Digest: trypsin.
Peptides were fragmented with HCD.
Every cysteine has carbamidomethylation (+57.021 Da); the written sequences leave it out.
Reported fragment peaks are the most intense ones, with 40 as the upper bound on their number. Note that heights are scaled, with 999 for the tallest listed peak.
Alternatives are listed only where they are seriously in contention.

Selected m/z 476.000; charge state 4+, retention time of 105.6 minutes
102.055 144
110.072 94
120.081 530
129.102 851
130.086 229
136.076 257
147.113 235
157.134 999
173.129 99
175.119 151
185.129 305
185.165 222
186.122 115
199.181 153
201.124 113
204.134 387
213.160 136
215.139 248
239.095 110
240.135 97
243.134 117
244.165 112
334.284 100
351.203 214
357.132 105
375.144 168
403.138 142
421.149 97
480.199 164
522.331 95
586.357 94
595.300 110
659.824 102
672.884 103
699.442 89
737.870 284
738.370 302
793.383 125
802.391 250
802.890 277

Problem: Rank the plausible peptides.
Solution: LALEGVEKERDFYFGK
Match probability: 0.99

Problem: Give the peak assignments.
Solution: 157.134: a2, 129.102: y1-H2O, 120.081: immonium F, 204.134: y2, 185.129: b2, 738.370: y12²⁺ iso1, 737.870: y12²⁺, 802.890: y13²⁺ iso1, 136.076: immonium Y, 802.391: y13²⁺, 215.139: internal LE-CO, 147.113: y1, 130.086: y1-NH3, 351.203: y3, 102.055: immonium E, 793.383: y13-H2O²⁺, 243.134: internal LE, 186.122: y2-H2O, 595.300: y9²⁺, 659.824: y10²⁺

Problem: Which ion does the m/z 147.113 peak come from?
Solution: m/z 147.113 represents y1, namely the last residue (K), charge 1+.